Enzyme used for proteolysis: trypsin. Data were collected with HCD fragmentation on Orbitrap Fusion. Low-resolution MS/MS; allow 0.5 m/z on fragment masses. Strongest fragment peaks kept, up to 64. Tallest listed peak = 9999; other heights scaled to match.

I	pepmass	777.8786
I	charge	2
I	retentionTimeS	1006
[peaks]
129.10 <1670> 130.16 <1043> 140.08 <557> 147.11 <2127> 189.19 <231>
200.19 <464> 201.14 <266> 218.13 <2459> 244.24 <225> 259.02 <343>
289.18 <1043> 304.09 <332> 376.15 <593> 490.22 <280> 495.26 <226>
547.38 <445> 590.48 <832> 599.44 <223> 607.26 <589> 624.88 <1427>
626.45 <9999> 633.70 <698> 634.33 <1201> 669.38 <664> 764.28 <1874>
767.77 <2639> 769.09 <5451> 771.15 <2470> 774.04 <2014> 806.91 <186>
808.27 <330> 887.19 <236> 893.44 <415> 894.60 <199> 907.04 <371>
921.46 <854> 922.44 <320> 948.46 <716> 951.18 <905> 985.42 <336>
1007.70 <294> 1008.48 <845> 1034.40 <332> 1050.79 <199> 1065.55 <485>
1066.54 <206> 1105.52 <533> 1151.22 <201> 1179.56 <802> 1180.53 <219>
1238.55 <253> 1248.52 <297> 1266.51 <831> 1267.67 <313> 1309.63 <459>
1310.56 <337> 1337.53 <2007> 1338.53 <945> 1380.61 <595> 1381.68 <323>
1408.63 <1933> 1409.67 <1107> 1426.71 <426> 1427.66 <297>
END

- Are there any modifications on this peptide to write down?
  Nope.

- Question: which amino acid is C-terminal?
  Lysine, symbol K.

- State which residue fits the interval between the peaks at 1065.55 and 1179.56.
  They sit 114.01 apart, and that matches asparagine (N) (residue mass 114.04).

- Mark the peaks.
  129.10 (y1-18), 147.11 (y1), 189.19 (b2), 200.19 (y2-18), 218.13 (y2), 289.18 (y3), 304.09 (b3), 376.15 (y4), 490.22 (y5), 547.38 (y6), 590.48 (b12(2+)), 607.26 (b5), 624.88 (b13-18(2+)), 626.45 (y13(2+)), 634.33 (y7), 769.09 (precursor-18(2+)), 808.27 (b8), 893.44 (a9), 921.46 (b9), 922.44 (b9+i), 948.46 (y11), 1008.48 (b10), 1065.55 (b11), 1066.54 (b11+i), 1179.56 (b12), 1180.53 (b12+i), 1238.55 (a13), 1248.52 (b13-18), 1266.51 (b13), 1267.67 (b13+i), 1309.63 (a14), 1337.53 (b14), 1338.53 (b14+i), 1380.61 (a15), 1408.63 (b15), 1409.67 (b15+i)

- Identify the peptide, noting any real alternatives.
  TSDFRGGSLSGNSAAK
Confidence in the match: high

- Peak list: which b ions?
  b2, b3, b5, b8, b9, b10, b11, b12, b13, b14 and b15.

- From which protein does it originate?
  Brefeldin A-inhibited guanine nucleotide-exchange protein 3 (Arfgef3, Q3UGY8), residues 1092 to 1107.